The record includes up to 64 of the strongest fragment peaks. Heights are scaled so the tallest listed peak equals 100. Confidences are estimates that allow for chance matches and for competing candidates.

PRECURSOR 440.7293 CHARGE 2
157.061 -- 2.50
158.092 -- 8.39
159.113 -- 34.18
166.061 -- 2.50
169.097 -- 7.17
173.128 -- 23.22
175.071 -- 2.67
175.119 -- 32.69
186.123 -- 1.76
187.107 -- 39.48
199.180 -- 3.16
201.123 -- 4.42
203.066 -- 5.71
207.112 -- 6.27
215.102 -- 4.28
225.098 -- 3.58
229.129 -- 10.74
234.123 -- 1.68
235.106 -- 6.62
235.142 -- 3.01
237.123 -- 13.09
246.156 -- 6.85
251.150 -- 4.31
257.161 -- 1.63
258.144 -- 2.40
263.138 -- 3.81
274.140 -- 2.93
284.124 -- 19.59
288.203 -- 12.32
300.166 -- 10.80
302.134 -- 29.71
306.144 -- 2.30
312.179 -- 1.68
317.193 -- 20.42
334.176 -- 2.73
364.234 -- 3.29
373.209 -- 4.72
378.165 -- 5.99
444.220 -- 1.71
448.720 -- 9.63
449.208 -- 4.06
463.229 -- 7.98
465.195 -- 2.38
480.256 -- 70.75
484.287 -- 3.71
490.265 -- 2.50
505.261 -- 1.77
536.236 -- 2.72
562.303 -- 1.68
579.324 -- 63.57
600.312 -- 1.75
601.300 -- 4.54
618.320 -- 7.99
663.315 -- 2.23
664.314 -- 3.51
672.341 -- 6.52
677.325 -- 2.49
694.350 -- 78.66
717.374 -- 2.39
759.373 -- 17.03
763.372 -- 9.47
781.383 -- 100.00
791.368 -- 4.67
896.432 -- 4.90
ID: VSDVYAAR
Posterior probability: 99%
Modified residues: none | Elemental formula: C38H61N11O13 | Monoisotopic mass: 879.4450 Da | Error: -1.1 ppm | Bond coverage: 7 of 7 | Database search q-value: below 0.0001 | Protein match: Protein translocase subunit SecD (secD, Q5LR11) | Observed mass: 879.444 Da
Assignments:
- y1, 175.119
- y2, 246.156
- y3, 317.193
- y4, 480.256
- y5, 579.324
- y6, 694.350
- y7, 781.383
- b2, 187.107
- b3, 302.134
- y1-17, 158.092
- y2-17, 229.129
- y3-17, 300.166
- y4-17, 463.229
- y5-17, 562.303
- y6-17, 677.325
- y7-18, 763.372
- b2-18, 169.097
- b3-18, 284.124
- a2, 159.113
- a3, 274.140
- internal SD-28, 175.071
- internal SD, 203.066
- internal YA-28, 207.112
- internal DV, 215.102
- internal YA, 235.106
- internal VY-28, 235.142
- internal VY, 263.138
- internal YAA, 306.144
- internal VYA, 334.176
- internal DVY, 378.165
- internal SDVY, 465.195

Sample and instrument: Species listed for the study: Alteromonas macleodii and Ruegeria pomeroyi DSS-3. Experimental condition: strain: DSS-3; material: cells; medium: acetate. Protease: trypsin. Note that the instrument was Orbitrap Fusion.